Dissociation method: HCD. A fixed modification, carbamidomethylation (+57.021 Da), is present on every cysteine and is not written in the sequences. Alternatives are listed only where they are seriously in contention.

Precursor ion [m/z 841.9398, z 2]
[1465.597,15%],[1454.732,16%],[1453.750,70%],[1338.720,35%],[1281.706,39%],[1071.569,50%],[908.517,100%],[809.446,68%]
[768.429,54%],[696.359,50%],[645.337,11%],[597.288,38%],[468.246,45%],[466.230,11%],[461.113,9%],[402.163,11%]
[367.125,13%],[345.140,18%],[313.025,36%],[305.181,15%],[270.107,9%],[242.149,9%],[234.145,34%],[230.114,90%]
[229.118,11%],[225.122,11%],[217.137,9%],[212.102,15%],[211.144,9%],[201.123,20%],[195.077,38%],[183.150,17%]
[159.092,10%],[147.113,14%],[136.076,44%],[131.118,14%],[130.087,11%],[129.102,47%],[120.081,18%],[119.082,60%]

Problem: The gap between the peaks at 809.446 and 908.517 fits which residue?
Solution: The step is 99.071; valine (V) has residue mass 99.068 and matches it.

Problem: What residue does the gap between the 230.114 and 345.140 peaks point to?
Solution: The separation is 115.026, consistent with aspartate (D) at residue mass 115.027.

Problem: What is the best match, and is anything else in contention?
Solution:
1. TQDGPLYVIVEYASK (confidence 99%)

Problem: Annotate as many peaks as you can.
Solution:
129.10 → y1-H2O
130.09 → y1-NH3
136.08 → imm. Y
147.11 → y1
183.15 → internal PL-CO
201.12 → internal VE-CO
211.14 → internal PL
212.10 → b2-H2O
229.12 → internal VE
230.11 → b2
234.15 → y2
270.11 → internal DGP
305.18 → y3
345.14 → b3
402.16 → b4
468.25 → y4
597.29 → y5
696.36 → y6
809.45 → y7
908.52 → y8
1071.57 → y9
1281.71 → y11
1338.72 → y12
1453.75 → y13

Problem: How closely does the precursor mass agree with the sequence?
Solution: Calculated m/z: 841.9354; error: +5.2 ppm.

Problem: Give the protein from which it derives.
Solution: Fibroblast growth factor receptor 1 (FGFR1, P11362), residues 552 to 566; the same sequence is also encoded elsewhere (other genes: 1).